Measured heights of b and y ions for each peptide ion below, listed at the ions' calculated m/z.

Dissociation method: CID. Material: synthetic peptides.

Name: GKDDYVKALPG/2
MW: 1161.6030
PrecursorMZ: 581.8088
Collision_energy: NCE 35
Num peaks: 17
173.092 15 y2+
186.124 2 b2+
286.176 2 y3+
301.151 2 b3+
403.706 2 b7++
416.178 5 b4+
485.308 8 y5+
495.766 8 b9++
544.293 11 b10++
553.298 3 y10++
678.309 10 b6+
747.440 5 y7+
806.404 13 b7+
862.467 8 y8+
877.441 4 b8+
977.494 11 y9+
990.525 100 b9+

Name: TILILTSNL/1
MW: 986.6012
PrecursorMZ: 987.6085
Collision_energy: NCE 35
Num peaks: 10
328.223 8 b3+
434.225 4 y4+
441.307 28 b4+
547.309 37 y5+
554.391 49 b5+
655.439 51 b6+
660.393 28 y6+
742.471 35 b7+
773.477 31 y7+
856.514 100 b8+

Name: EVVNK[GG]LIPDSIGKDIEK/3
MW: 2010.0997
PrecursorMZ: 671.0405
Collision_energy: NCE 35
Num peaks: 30
229.118 1 b2+
389.239 7 y3+
401.737 2 y7++
442.230 1 b4+
445.253 14 y8++
455.771 4 b7++
502.767 1 y9++
504.266 2 y4+
551.293 100 y10++
561.811 41 b9++
605.327 1 b10++
607.835 23 y11++
632.361 2 y5+
661.869 2 b11++
664.377 7 y12++
684.367 1 b5+
689.383 10 y6+
690.380 4 b12++
785.446 9 y13++
797.452 3 b6+
802.467 6 y7+
811.941 3 b14++
842.467 31 y14++
889.499 3 y8+
892.002 12 y15++
910.536 7 b7+
933.004 3 b16++
941.536 2 y16++
1004.526 2 y9+
1101.579 17 y10+

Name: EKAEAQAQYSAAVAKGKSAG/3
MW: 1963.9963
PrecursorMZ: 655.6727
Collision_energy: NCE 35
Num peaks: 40
229.616 1 b4++
258.145 3 b2+
309.682 2 y7++
329.182 5 b3+
359.216 4 y8++
362.203 1 y4+
394.735 4 y9++
419.225 12 y5+
428.712 2 b8++
430.253 4 y10++
458.225 4 b4+
473.769 5 y11++
510.243 3 b9++
529.262 4 b5+
547.320 12 y6+
553.759 2 b10++
555.301 10 y12++
589.278 4 b11++
618.357 31 y7+
619.330 18 y13++
624.796 10 b12++
674.331 2 b13++
709.849 2 b14++
717.425 17 y8+
718.878 19 y15++
728.357 3 b7+
754.397 50 y16++
773.897 2 b15++
788.462 15 y9+
802.407 3 b16++
818.918 33 y17++
854.437 100 y18++
856.416 7 b8+
859.500 8 y10+
866.455 14 b17++
909.971 1 b18++
946.532 8 y11+
1019.479 2 b9+
1109.595 4 y12+
1248.585 2 b12+

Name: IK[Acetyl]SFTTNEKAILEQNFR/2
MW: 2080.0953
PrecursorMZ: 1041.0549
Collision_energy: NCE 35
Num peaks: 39
322.187 4 y2+
371.229 8 b3+
436.230 8 y3+
518.297 2 b4+
546.290 5 b9++
559.819 1 y9++
564.289 39 y4+
619.345 2 b5+
681.362 3 y11++
693.331 48 y5+
694.893 3 b12++
720.393 2 b6+
731.886 2 y12++
782.410 8 y13++
806.416 100 y6+
834.436 5 b7+
855.944 23 y14++
880.465 2 b15++
899.460 89 y15++
919.500 65 y7+
953.999 2 b16++
963.478 12 b8+
984.513 34 y16++
990.537 88 y8+
1091.573 6 b9+
1118.632 56 y9+
1162.610 30 b10+
1247.674 27 y10+
1275.694 40 b11+
1361.717 36 y11+
1388.778 17 b12+
1462.765 35 y12+
1517.821 15 b13+
1563.812 24 y13+
1645.880 3 b14+
1710.881 5 y14+
1759.922 3 b15+
1797.913 20 y15+
1906.991 2 b16+

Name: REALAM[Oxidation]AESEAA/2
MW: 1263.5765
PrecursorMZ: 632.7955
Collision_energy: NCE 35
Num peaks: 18
286.151 2 b2+
357.188 1 b3+
377.167 3 y4+
444.716 6 b8++
470.272 5 b4+
488.232 7 b9++
506.209 3 y5+
541.309 5 b5+
552.753 31 b10++
577.246 3 y6+
588.272 100 b11++
688.345 8 b6+
724.282 2 y7+
759.382 5 b7+
795.319 3 y8+
888.424 16 b8+
975.456 4 b9+
1104.499 8 b10+

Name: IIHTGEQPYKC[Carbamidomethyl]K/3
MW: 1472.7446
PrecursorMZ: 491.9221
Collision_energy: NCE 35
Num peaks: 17
227.175 7 b2+
307.143 1 y2+
348.181 6 y5++
364.234 8 b3+
390.206 3 b7++
412.210 5 y6++
435.238 2 y3+
465.282 3 b4+
505.242 8 y8++
555.766 32 y9++
598.302 2 y4+
624.296 100 y10++
651.346 7 b6+
664.327 2 b11++
680.838 6 y11++
695.354 11 y5+
779.405 3 b7+

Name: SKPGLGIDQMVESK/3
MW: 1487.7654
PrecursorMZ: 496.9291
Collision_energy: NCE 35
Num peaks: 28
216.134 22 b2+
234.145 11 y2+
242.150 1 b5++
297.152 2 y5++
313.187 8 b3+
327.203 5 b7++
361.181 5 y6++
363.187 11 y3+
384.716 7 b8++
418.695 13 y7++
448.745 5 b9++
462.256 27 y4+
475.237 5 y8++
483.293 4 b5+
514.266 2 b10++
540.314 7 b6+
560.289 1 y10++
563.800 2 b11++
588.800 1 y11++
593.296 19 y5+
628.321 25 b12++
637.326 100 y12++
653.398 15 b7+
671.837 1 b13++
721.355 11 y6+
768.425 7 b8+
836.382 15 y7+
896.484 2 b9+

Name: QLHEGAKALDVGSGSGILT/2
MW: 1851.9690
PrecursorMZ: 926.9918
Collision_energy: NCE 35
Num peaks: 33
379.209 2 b3+
490.287 3 y5+
508.251 2 b4+
547.309 2 y6+
634.341 3 y7+
636.310 7 b6+
653.841 4 b13++
673.370 9 y15++
682.352 2 b14++
691.362 20 y8+
725.868 4 b15++
737.891 5 y16++
754.379 13 b16++
764.405 3 b7+
790.430 30 y9+
806.420 27 y17++
810.921 70 b17++
835.442 4 b8+
862.963 1 y18++
867.463 100 b18++
905.457 10 y10+
948.526 10 b9+
1018.542 3 y11+
1063.553 16 b10+
1089.579 4 y12+
1162.621 18 b11+
1217.674 7 y13+
1219.643 3 b12+
1288.711 3 y14+
1306.675 3 b13+
1345.732 11 y15+
1474.775 4 y16+
1611.834 2 y17+

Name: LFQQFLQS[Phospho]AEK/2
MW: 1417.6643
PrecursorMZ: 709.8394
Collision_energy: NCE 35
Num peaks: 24
261.160 19 b2+
276.155 20 y2+
321.628 1 y5++
347.193 20 y3+
378.170 3 y6++
389.218 41 b3+
451.705 9 y7++
514.191 96 y4+
515.734 5 y8++
517.277 37 b4+
579.763 95 y9++
642.249 37 y5+
653.297 62 y10++
664.345 62 b5+
755.333 79 y6+
777.429 60 b6+
902.402 100 y7+
905.488 45 b7+
1030.460 10 y8+
1072.486 4 b8+
1143.523 6 b9+
1158.519 11 y9+
1272.566 21 b10+
1305.588 1 y10+